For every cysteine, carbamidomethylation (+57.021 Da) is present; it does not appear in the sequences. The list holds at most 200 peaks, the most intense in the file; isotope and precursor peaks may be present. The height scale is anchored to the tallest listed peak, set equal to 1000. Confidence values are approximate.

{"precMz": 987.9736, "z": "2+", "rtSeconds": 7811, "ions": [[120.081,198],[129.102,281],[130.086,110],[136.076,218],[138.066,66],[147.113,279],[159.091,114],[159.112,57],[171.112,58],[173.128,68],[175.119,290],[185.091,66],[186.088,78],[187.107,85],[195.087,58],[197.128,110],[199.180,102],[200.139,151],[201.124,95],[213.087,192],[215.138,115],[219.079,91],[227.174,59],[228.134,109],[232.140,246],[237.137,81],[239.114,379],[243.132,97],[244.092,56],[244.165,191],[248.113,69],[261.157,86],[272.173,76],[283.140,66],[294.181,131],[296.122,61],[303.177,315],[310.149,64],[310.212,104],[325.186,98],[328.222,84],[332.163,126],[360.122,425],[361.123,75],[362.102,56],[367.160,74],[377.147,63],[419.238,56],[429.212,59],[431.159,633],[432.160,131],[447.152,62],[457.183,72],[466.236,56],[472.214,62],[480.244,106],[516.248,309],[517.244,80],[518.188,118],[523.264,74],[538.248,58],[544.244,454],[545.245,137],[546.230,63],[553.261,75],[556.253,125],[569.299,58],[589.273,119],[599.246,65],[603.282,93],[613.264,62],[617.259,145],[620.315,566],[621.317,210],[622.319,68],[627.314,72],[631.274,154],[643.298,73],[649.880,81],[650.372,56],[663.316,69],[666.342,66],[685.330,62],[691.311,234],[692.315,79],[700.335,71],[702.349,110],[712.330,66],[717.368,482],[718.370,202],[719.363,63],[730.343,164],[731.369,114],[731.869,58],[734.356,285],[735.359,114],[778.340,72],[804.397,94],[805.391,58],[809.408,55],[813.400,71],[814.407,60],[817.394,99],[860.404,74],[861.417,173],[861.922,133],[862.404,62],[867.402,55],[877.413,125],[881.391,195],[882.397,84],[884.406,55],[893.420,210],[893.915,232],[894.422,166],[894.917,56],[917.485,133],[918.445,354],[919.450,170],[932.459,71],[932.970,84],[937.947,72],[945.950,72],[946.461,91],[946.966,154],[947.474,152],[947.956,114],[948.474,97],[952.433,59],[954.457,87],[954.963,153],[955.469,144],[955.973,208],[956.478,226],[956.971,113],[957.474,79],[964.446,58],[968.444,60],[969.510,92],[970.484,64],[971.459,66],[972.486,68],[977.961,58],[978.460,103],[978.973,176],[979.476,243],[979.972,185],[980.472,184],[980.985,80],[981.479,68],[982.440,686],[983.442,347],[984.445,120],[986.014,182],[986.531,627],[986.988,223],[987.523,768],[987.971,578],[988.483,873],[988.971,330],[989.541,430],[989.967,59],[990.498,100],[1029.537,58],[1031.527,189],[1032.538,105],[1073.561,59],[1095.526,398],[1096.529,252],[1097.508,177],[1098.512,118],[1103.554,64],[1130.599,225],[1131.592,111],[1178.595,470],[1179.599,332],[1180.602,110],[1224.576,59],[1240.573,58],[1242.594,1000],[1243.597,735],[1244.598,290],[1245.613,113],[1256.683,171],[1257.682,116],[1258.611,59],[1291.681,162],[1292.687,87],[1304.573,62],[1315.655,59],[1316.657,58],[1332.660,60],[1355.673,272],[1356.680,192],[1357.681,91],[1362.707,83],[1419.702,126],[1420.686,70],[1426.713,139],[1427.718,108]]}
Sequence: HTAM[+15.9949]VSW[+15.9949]GGVSIPNSPFR - likely
Measured neutral mass: 1973.933 Da
Identified fragments:
Imm-F	120.081
Imm-W	159.091
y1	175.119
b2	239.114
b3	310.149
y3	419.238
b4	457.183
b5-H2O	538.248
b5	556.253
y5-NH3	603.282
y5	620.315
y5+i	621.317
y5+2i	622.319
y6-NH3	700.335
y6	717.368
y6+i	718.370
y16-NH3^2	860.404
y8	917.485
p-CH4SO^2	955.973
p-CH4SO^2+i	956.478
p-H2O^2	978.973
p-H2O^2+i	979.476
p-H2O^2+2i	979.972
p-H2O^2+3i	980.472
p^2	987.971
y11	1130.599
b12-H2O	1240.573
y12	1332.660
y13	1419.702

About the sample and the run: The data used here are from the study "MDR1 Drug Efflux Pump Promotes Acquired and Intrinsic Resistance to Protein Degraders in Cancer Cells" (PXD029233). Taxon: Homo sapiens. Conditions of this sample: strain: SUM159; material: cancer cells; resistance: MZ1-resistant; extract: total proteome. Proteins were proteolysed with trypsin. Tandem mass spectra were obtained by HCD.